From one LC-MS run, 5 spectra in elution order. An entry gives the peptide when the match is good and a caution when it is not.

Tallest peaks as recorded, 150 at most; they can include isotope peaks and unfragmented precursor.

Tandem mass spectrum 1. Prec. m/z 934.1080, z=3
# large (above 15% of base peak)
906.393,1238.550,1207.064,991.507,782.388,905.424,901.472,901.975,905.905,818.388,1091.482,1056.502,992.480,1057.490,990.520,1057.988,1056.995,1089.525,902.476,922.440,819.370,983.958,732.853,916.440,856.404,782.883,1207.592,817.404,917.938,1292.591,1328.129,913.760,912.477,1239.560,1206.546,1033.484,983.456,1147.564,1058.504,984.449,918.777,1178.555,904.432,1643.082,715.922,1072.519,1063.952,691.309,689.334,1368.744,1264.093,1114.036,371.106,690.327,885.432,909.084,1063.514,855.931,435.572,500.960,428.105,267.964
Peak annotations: y6 (691.309); y8 (819.370); y9 (906.393); y11 (1091.482); y12 (1238.550); y17 2+ (905.905); y18 2+ (983.958); y20 2+ (1114.036); b9 (990.520); y12 isotope (1239.560)
Likeliest peptide: SGPFGQIFRPDNFVFGQSGAGN[+0.9840]N[+0.9840]WAK, very low, 35% or SGPFGQIFRPDNFVFGQ[+0.9840]SGAGNN[+0.9840]WAK, very low, 15% or SGPFGQIFRPDNFVFGQ[+0.9840]SGAGN[+0.9840]NWAK, very low, 10% or SGPFGQIFRPDN[+0.9840]FVFGQ[+0.9840]SGAGNNWAK, very low, 10%
Too few site-determining ions to place the modification firmly.

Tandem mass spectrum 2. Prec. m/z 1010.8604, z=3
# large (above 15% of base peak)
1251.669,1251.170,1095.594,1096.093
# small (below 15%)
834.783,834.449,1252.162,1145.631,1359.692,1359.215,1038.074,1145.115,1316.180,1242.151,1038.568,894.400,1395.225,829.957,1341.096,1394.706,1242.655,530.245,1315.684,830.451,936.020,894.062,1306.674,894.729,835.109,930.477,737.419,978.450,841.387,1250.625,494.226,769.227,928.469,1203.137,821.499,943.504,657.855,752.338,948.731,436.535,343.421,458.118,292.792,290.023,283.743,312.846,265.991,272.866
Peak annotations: y10 (1145.631); y13 2+ (737.419); y16 2+ (829.957); y18 2+ (936.020); y20 2+ (1038.074); y21 2+ (1095.594); y22 2+ (1145.115); y24 2+ (1251.170); y25 2+ (1315.684); y26 2+ (1359.215); y27 2+ (1394.706); b5 (530.245); b8 (841.387); y24-H2O 2+ (1242.151); y25-H2O 2+ (1306.674); y20 2+ isotope (1038.568); y21 2+ isotope (1096.093); y24-H2O 2+ isotope (1242.655); y24 2+ isotope (1251.669); y24 2+ 2nd isotope (1252.162); y25 2+ isotope (1316.180)
Likeliest peptide: ELASQ[+0.9840]PDVDGFLVGGASLKPEFVDIINAK, high, 90%
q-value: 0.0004; Source protein: Triosephosphate isomerase (TPI1, P60174)

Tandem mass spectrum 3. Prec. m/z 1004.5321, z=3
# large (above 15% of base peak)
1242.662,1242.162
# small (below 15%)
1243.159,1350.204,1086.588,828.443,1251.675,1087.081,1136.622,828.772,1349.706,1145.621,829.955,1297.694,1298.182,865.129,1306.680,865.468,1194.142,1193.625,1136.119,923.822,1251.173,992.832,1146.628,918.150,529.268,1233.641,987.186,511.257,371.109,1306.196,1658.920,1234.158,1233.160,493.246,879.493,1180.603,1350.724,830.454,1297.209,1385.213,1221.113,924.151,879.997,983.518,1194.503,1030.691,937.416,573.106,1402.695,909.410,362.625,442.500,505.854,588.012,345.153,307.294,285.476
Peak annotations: y10 (1145.621); y16 (1658.920); y16 2+ (829.955); y17 2+ (879.493); y21 2+ (1086.588); y22 2+ (1136.119); y23 2+ (1193.625); y24 2+ (1242.162); y25 2+ (1306.196); y26 2+ (1349.706); y27 2+ (1385.213); y27 3+ (923.822); b5 (529.268); b9 (937.416); y24-H2O 2+ (1233.160); y24-NH3 2+ (1233.641); y25-H2O 2+ (1297.209); y25-NH3 2+ (1297.694); b5-H2O (511.257); y16 2+ isotope (830.454); y17 2+ isotope (879.997); y27 3+ isotope (924.151); y21 2+ isotope (1087.081); y22 2+ isotope (1136.622); y10 isotope (1146.628); y24 2+ isotope (1242.662); y24 2+ 2nd isotope (1243.159); y26 2+ isotope (1350.204)
Likeliest peptide: ELASQPDVD[-18.0106]GFLVGGASLKPEFVDIINAK, very low, 35%

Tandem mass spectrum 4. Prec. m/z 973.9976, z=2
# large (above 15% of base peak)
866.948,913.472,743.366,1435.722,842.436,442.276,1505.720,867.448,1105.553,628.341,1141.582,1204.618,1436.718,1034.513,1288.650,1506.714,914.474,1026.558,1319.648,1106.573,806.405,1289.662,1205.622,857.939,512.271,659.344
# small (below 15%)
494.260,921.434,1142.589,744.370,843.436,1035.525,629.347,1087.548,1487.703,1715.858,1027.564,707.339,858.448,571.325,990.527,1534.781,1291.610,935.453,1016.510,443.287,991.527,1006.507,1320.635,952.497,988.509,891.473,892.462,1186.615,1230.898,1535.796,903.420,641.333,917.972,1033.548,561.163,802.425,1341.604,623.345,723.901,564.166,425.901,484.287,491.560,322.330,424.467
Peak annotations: y4 (442.276); y5 (571.325); y6 (628.341); y7 (743.366); y8 (842.436); y9 (913.472); y10 (1026.558); y11 (1141.582); y12 (1288.650); y13 (1435.722); y14 (1534.781); y16 2+ (866.948); b5 (512.271); b6 (659.344); b7 (806.405); b8 (921.434); b9 (1034.513); b10 (1105.553); b11 (1204.618); b12 (1319.648); b14 (1505.720); b16 (1715.858); y16-H2O 2+ (857.939); b5-H2O (494.260); b6-H2O (641.333); b8-H2O (903.420); b9-H2O (1016.510); b10-H2O (1087.548); b11-H2O (1186.615); b14-H2O (1487.703); PTVFFD internal (707.339); y6 isotope (629.347); y7 isotope (744.370); y8 isotope (843.436); y16-H2O 2+ isotope (858.448); y16 2+ isotope (867.448); y9 isotope (914.474); y10 isotope (1027.564); b9 isotope (1035.525); y11 isotope (1142.589); b11 isotope (1205.622); y12 isotope (1289.662); y13 isotope (1436.718); b14 isotope (1506.714); y14 isotope (1535.796)
Likeliest peptide: VN[+0.9840]PTVFFDIAVDGEPLGR, very high, 98%
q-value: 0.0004; Source protein: Peptidyl-prolyl cis-trans isomerase A (PPIA, P62937)

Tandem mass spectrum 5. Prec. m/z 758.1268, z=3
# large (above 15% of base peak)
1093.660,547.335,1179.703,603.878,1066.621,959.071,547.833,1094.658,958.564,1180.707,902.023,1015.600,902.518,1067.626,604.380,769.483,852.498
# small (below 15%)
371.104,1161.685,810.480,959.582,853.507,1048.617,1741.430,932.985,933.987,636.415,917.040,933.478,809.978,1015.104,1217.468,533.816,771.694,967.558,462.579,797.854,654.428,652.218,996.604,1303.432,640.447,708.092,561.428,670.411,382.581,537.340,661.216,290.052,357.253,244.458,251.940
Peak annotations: y3 (357.253); y6 (640.447); y7 (769.483); y9 (996.604); y10 (1093.660); y10 2+ (547.335); y11 2+ (603.878); y16 2+ (809.978); y18 2+ (917.040); b7 (654.428); b11 (967.558); b12 (1066.621); b13 (1179.703); y21-NH3 2+ (1015.104); b7-H2O (636.415); b12-H2O (1048.617); b13-H2O (1161.685); y10 2+ isotope (547.833); y11 2+ isotope (604.380); y16 2+ isotope (810.480); b12 isotope (1067.626); y10 isotope (1094.658); b13 isotope (1180.707)
Likeliest peptide: LLGGVTIAQGGVLPNIQ[+0.9840]AVLLPK, high, 90%
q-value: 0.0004

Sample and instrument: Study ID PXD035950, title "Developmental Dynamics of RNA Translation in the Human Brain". The sample analysed here came from Homo sapiens. Experimental condition: material: cerebral cortex; time: adult. Protein cleavage by trypsin. The instrument in this experiment was LTQ Orbitrap Velos; ions were fragmented by CID.